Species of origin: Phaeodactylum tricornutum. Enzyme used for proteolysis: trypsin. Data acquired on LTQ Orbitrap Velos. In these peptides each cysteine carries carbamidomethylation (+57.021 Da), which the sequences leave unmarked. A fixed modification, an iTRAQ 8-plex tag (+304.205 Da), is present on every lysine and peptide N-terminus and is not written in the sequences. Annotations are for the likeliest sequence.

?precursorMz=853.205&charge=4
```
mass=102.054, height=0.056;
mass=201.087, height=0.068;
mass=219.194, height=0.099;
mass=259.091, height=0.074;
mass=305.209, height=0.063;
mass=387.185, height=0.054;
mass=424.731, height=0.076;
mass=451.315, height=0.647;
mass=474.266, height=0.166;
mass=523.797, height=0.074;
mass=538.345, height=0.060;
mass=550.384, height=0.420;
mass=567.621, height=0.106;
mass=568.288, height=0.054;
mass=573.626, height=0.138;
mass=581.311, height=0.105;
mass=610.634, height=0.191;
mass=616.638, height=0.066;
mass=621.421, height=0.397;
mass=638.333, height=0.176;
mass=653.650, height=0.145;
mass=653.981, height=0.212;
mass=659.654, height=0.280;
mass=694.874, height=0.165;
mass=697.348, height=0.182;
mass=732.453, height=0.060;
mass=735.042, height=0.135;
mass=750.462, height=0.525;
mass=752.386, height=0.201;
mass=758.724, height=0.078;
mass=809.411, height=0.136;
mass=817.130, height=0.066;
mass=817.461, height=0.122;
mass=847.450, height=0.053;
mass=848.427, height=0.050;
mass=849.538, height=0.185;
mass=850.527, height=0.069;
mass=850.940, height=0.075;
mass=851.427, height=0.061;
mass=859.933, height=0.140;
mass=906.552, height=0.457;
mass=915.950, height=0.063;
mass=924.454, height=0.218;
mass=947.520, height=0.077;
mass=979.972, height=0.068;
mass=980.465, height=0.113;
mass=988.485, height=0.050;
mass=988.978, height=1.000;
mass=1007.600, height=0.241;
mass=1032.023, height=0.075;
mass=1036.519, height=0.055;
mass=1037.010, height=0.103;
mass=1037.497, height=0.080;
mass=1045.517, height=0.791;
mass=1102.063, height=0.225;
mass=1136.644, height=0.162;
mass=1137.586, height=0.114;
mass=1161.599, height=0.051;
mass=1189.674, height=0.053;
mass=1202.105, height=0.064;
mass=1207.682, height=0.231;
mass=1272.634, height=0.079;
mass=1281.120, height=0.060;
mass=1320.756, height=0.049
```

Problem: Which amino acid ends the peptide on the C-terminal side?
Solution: K, that is, lysine.

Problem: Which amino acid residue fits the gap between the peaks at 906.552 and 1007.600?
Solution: For a gap of 101.048, the match is threonine (T), with residue mass 101.048.

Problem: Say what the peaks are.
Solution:
| m/z | ion |
|---|---|
| 102.054 | imm(E) |
| 201.087 | int AE |
| 259.091 | int EE |
| 305.209 | cleaved tag |
| 387.185 | int ETGV |
| 424.731 | b5²⁺ |
| 451.315 | y1 |
| 474.266 | b6²⁺ |
| 523.797 | b7²⁺ |
| 550.384 | y2 |
| 581.311 | b8²⁺ |
| 621.421 | y3 |
| 638.333 | b9²⁺ |
| 694.874 | b10²⁺ |
| 732.453 | y4-H2O |
| 750.462 | y4 |
| 752.386 | b11²⁺ |
| 809.411 | b12²⁺ |
| 849.538 | y5 |
| 851.427 | b13-NH3²⁺ |
| 859.933 | b13²⁺ |
| 906.552 | y6 |
| 915.950 | b14-NH3²⁺ |
| 924.454 | b14²⁺ |
| 947.520 | b6 |
| 979.972 | b15-H2O²⁺ |
| 980.465 | b15-NH3²⁺ |
| 988.978 | b15²⁺ |
| 1007.600 | y7 |
| 1036.519 | b16-H2O²⁺ |
| 1037.010 | b16-NH3²⁺ |
| 1045.517 | b16²⁺ |
| 1102.063 | b17²⁺ |
| 1136.644 | y8 |
| 1137.586 | b18²⁺ |
| 1189.674 | y9-H2O |
| 1202.105 | b19²⁺ |
| 1207.682 | y9 |
| 1272.634 | b21-NH3²⁺ |
| 1281.120 | b21²⁺ |
| 1320.756 | y10 |

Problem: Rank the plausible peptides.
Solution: GVHSYVVDNLDNTEELIAETGVEAVK (prob. 99%)

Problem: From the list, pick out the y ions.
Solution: y1, y2, y3, y4, y5, y6, y7, y8, y9 and y10.

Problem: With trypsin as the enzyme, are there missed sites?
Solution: There are none.

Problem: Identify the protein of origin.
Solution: Pyruvate kinase (PK3, Q2TSW8), residues 455 to 480.

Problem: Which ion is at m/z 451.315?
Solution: m/z 451.315 corresponds to y1, i.e. the last residue (K), charge 1+.